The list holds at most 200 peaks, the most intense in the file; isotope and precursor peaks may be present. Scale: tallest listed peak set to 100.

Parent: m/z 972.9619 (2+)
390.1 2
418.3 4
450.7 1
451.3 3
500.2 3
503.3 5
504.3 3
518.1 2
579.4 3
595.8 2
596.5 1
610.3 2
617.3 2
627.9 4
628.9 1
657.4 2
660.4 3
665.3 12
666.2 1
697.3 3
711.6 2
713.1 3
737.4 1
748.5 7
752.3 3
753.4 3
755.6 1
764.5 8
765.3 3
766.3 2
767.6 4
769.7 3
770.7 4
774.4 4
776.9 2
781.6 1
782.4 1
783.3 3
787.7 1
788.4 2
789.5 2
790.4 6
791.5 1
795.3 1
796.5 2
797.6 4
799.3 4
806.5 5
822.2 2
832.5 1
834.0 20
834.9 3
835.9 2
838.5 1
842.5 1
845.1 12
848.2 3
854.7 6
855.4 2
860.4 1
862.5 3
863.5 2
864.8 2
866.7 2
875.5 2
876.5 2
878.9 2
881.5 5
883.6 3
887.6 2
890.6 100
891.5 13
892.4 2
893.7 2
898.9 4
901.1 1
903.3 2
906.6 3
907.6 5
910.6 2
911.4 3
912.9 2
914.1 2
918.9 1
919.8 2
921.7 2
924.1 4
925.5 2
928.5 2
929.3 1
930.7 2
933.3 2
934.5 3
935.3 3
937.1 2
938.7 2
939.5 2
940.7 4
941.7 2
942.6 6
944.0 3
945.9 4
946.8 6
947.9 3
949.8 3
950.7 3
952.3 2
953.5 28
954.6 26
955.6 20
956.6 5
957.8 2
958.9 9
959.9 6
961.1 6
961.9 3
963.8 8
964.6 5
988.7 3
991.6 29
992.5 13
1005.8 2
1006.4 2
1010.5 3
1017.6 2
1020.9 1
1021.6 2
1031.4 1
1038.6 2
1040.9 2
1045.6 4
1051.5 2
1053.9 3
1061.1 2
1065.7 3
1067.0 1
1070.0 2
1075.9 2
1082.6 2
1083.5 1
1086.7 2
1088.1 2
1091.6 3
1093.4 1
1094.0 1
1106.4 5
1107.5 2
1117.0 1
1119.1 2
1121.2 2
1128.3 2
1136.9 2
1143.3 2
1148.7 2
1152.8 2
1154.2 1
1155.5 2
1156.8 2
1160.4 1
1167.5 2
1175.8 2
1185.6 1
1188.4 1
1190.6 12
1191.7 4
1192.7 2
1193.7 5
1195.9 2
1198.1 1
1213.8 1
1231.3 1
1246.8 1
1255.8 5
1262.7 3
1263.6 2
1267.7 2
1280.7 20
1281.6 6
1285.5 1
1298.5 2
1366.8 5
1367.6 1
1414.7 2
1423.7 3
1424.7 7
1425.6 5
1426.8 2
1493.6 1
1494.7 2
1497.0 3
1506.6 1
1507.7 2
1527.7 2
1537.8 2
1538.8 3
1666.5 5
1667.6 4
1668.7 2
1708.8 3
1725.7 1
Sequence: [+304.2071]-ILEN[+0.9840]SEDSSPEC[+57.0215]LF (0.80) or another sequence or form (0.20)
Neutral mass: 1943.909 Da
Peak annotations:
b1	418.3
b3	660.4
y5	665.3
y5 isotope	666.2
y6	752.3
b5	862.5
b5 isotope	863.5
b6	991.6
b6 isotope	992.5
b8	1193.7
b9-H2O	1262.7
b9	1280.7
b9 isotope	1281.6
y12	1414.7

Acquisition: Sampled organism(s): Homo sapiens. Proximity labeling screen to identify signaling partners of the G protein alpha subunit Galphaq in HEK293A cells using TurboID fused to wild-type or constitutively active (Q209L) Galphaq, with a plasma membrane-targeted TurboID-CaaX as a non-specific control, each in triplicate. Biotinylated proteins were captured by streptavidin and quantified by TMT10plex multiplexed LC-MS/MS. Sample details: strain: HEK293A; material: cells; extract: streptavidin pulldown of biotinylated proteins; multiplexed conditions: Galphaq(Q209L)-TurboID, Galphaq(wild type)-TurboID, TurboID-CaaX control. Digestion: trypsin. Spectra were acquired by CID fragmentation; the instrument was Orbitrap Fusion. Fragments were measured at unit resolution, so match them within 0.5 m/z.